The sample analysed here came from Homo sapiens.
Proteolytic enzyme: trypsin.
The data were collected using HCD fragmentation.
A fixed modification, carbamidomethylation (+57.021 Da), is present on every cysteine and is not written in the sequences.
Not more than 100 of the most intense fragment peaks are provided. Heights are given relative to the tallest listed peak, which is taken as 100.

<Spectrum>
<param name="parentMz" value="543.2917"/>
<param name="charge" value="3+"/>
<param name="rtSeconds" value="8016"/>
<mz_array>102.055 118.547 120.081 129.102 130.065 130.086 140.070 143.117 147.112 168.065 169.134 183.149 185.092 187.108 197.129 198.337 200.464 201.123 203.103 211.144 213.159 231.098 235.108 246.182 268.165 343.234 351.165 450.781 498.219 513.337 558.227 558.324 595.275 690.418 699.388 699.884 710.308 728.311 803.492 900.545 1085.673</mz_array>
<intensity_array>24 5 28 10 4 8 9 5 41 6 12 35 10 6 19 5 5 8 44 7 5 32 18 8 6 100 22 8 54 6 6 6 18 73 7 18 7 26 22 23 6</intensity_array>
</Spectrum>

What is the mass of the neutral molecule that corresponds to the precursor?
A neutral mass of 1626.853 Da follows from (m/z − 1.00728) × 3.

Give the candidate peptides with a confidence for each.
{"TEPPSSEPISFIPVK": "very strong"}

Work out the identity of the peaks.
343.23	y(3)
690.42	y(6)
498.22	PPSSE internal
203.10	a(2)
147.11	y(1)
183.15	PI-CO internal
231.10	b(2)
120.08	F immonium
728.31	b(7)
102.06	E immonium
197.13	PV internal
595.28	PPSSEP internal
235.11	SF internal
169.13	PV-CO internal
129.10	y(1)-H2O
185.09	PS internal
246.18	y(2)
450.78	y(8)++
201.12	IS internal
130.09	y(1)-NH3
699.39	y(13)++
211.14	PI internal

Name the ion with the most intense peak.
Identity of m/z 343.234: y(3) - the last 3 residues (PVK), charge 1+.

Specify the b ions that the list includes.
b2 and b7.

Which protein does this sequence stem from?
Nuclear exosome regulator NRDE2 (NRDE2, Q9H7Z3), residues 243 to 257.